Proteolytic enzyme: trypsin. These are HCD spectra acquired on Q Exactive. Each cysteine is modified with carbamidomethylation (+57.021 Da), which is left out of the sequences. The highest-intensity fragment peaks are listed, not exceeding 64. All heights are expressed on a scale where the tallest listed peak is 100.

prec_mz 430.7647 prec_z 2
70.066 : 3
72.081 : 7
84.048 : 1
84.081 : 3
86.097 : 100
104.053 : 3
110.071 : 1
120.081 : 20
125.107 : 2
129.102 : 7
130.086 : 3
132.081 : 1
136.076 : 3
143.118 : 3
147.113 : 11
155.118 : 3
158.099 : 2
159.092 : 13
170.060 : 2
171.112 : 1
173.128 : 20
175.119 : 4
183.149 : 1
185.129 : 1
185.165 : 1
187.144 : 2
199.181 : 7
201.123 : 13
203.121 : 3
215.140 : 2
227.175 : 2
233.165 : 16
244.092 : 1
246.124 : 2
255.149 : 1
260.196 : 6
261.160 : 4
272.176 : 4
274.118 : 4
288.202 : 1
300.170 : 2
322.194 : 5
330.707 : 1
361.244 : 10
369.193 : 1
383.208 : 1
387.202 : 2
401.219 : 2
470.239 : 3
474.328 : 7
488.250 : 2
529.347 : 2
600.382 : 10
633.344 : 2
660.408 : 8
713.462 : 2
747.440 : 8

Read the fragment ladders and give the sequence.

Precursor neutral mass is 859.515 Da (m/z 430.7647, charge state 2+).

y series read C-terminus first; origin at water plus a proton (19.018):
y1 147.113: +128.095 = K
y2 260.196: +113.083 = L/I
y3 361.244: +101.048 = T
y4 474.328: +113.084 = L/I
y5 660.408: +186.080 = W
y6 747.440: +87.032 = S
Remaining mass between the last y ion and MH+: 113.08 = L/I

The b series is read from the N-terminus and starts from a proton (1.007):
b2 201.123: +200.116 = maybe L/I + S, or T + V; order not shown
b3 387.202: +186.079 = W

The matched sequence, LSWITIK, has a theoretical mass of 859.517 Da. Caveat: nothing in these steps tells L from I.

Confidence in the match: confident
What each peak is: immonium K-NH3 = 84.081, immonium L/I = 86.097, y1-H2O = 129.102, y1-NH3 = 130.086, y1 = 147.113, immonium W = 159.092, a2 = 173.128, internal-IT-CO = 187.144, b2 = 201.123, internal-IT = 215.140, internal-SW-CO = 246.124, y2 = 260.196, internal-WI-CO = 272.176, internal-SW = 274.118, internal-WI = 300.170, y5-NH3 2+ = 322.194, y5 2+ = 330.707, y3 = 361.244, b3-H2O = 369.193, internal-WIT-H2O = 383.208, b3 = 387.202, internal-WIT = 401.219, y4 = 474.328, internal-SWIT = 488.250, y5 = 660.408, y6 = 747.440